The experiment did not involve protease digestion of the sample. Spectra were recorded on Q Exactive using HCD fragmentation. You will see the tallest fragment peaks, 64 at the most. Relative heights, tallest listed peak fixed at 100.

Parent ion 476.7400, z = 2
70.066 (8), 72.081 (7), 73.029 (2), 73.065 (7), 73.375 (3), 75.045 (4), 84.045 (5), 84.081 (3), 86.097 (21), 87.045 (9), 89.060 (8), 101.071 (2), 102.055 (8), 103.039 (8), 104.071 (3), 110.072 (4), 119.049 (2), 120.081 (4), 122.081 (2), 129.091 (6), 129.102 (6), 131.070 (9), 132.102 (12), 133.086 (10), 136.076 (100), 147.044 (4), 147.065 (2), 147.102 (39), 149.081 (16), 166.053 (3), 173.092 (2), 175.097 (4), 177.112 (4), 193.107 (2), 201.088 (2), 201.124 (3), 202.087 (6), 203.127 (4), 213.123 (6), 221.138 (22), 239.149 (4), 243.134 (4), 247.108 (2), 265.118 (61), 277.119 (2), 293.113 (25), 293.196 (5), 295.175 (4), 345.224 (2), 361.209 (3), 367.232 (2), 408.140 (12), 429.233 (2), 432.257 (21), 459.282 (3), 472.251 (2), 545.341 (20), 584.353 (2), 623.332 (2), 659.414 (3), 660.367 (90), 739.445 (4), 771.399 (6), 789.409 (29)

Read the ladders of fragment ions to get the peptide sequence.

For the precursor at m/z 476.7400 in charge state 2+, the neutral mass is 951.465 Da.

Starting from water plus a proton (19.018), the y series reads from the C-terminus:
y1 132.102: +113.084 = L/I
y3 345.224: +213.122 = perhaps G + R, or N + V (order unknown)
y4 432.257: +87.033 = S
y5 545.341: +113.084 = L/I
y6 660.367: +115.026 = D
y7 789.409: +129.042 = E
The gap from the last y ion to the whole peptide (MH+) is 163.06, which corresponds to Y

Starting from a proton (1.007), the b series reads from the N-terminus:
b2 293.113: +292.106 = perhaps E + Y (order unknown)
b3 408.140: +115.027 = D

These singly charged ions give only part of the sequence: YEDLS<213.122>L. Read L as L or I.

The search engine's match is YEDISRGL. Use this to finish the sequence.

Gap 213.122 -> RG (213.123)
Calculated mass 951.466 Da; observed 951.465 Da.

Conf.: 0.98
Identified fragments: y1 at 132.102, y3 at 345.224, y4 at 432.257, y5 at 545.341, y6 at 660.367, y7 at 789.409, b2 at 293.113, b3 at 408.140, y7-H2O at 771.399, a2 at 265.118, int IS at 201.124, int DISR at 472.251, immonium E-H2O at 84.045, immonium L/I at 86.097, immonium E at 102.055, immonium Y at 136.076